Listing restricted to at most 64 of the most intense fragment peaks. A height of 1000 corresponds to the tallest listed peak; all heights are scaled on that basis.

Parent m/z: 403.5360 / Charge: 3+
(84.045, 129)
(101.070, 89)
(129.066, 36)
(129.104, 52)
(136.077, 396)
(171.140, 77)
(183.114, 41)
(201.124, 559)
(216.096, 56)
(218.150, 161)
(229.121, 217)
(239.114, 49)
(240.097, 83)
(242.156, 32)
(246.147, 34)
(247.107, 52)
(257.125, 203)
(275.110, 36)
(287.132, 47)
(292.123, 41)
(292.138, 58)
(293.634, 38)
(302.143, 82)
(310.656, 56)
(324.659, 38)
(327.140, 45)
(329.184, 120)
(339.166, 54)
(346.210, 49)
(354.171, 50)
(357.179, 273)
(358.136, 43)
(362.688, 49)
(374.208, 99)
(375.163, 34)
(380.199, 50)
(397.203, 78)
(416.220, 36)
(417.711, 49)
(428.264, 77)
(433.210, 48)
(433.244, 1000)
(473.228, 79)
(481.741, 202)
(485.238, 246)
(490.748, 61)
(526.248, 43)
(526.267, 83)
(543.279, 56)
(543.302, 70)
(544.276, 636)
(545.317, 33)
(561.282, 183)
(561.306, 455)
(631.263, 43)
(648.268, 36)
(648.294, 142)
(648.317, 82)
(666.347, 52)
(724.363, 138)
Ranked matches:
* DLQQYQSQAK, 99%
PTMs: none; Monoisotopic mass: 1207.5833 Da; Precursor mass error: +2.4 ppm; Explained intensity: 73%; From protein: Vesicle-trafficking protein SEC22b (SEC22B, O75396); Position in protein: 29-38; Species: Homo sapiens; Observed mass: 1207.586 Da; Residues whose order the peaks leave open: D1-L2, A9-K10
Fragment annotation:
- y4, 433.244
- y5-NH3, 544.276
- a2, 201.124
- y5, 561.306
- Y immonium, 136.077
- b3, 357.179
- b4, 485.238
- b2, 229.121
- QQ internal, 257.125
- y8-H2O++, 481.741
- y2, 218.150
- b5, 648.294
- y6, 724.363
- Q-NH3 immonium, 84.045
- a3, 329.184
- Q immonium, 101.070
- y5-H2O, 543.302
- y8++, 490.748
- b3-H2O, 339.166
- y1-H2O, 129.104
- y6-NH3++, 354.171
- y3, 346.210
- y6++, 362.688
- y7-H2O++, 417.711
- y4-NH3, 416.220

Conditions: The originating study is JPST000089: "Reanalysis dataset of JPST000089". Derived from Homo sapiens. Experimental condition: strain: TIG-120; material: dermal fibroblast cells. Protease used: trypsin. Acquired on TripleTOF 5600.